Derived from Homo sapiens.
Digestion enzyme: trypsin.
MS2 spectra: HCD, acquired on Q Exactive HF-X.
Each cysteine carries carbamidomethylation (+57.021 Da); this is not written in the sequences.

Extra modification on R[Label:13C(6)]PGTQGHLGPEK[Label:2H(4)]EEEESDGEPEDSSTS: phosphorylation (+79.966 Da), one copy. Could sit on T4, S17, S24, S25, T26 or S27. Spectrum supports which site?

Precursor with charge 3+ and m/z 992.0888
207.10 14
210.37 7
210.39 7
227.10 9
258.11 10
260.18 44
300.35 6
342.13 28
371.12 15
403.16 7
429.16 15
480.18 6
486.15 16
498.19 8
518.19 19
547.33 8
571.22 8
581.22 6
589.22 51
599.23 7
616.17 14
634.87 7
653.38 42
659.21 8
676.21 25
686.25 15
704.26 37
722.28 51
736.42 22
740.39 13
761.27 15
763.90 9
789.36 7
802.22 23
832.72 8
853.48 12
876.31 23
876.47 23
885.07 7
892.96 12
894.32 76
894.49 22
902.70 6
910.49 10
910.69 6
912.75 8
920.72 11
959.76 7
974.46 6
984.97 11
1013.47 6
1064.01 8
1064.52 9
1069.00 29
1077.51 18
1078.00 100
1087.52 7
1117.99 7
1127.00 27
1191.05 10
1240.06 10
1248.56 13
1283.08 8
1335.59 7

The site turns out to be S17: R[Label:13C(6)]PGTQGHLGPEK[Label:2H(4)]EEEES[Phospho]DGEPEDSSTS. It is S17, and not S24, that fits y7 at 722.28, b20^2 at 1127.00 and b22^2 at 1240.06. On the basis of y7 at 722.28, b20^2 at 1127.00 and b22^2 at 1240.06, the site that fits is S17, not S25. Agreement with y2 at 207.10, y7 at 722.28 and b20^2 at 1127.00 is found for S17 but not for T26.

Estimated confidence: 99%
Marked peaks: b20-98^2 = 1078.00, y7 = 722.28, b2 = 260.18, PED internal = 342.13, b20^2 = 1127.00, PEDS internal = 429.16, y2 = 207.10, b7 = 740.39, b23-98^2 = 1248.56, b8 = 853.48, b16^2 = 892.96, b18-98^2 = 984.97, b9 = 910.49, b22^2 = 1240.06, b22-98^2 = 1191.05, b14^2 = 763.90, b12^2 = 634.87, b25-98^2 = 1335.59, b20-18^2 = 1117.99, b19-98^2 = 1013.47